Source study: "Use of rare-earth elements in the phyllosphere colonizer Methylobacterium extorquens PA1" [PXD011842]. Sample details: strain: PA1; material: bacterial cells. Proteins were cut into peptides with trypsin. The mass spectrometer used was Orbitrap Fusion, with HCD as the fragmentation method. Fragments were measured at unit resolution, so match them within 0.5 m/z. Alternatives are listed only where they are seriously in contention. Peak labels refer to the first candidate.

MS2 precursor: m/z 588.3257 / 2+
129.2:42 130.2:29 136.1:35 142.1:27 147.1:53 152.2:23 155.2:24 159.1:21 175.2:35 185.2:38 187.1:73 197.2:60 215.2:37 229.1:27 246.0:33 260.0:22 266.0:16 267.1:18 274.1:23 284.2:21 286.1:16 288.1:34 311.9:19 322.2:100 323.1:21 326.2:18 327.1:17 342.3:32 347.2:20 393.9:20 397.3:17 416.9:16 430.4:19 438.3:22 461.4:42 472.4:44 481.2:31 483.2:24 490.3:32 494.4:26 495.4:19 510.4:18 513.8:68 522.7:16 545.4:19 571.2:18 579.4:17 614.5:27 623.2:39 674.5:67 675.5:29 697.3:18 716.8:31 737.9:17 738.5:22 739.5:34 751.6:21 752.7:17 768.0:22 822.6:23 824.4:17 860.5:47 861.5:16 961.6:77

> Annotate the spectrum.
129.2 y1-H2O; 147.1 y1; 159.1 W immonium; 187.1 a2; 197.2 b2-H2O; 215.2 b2; 288.1 a3; 347.2 y3; 461.4 y4; 579.4 precursor-H2O++; 674.5 y6; 675.5 y6 13C; 860.5 y7; 861.5 y7 13C; 961.6 y8

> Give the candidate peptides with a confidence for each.
  ITTWNVNSIK: 99%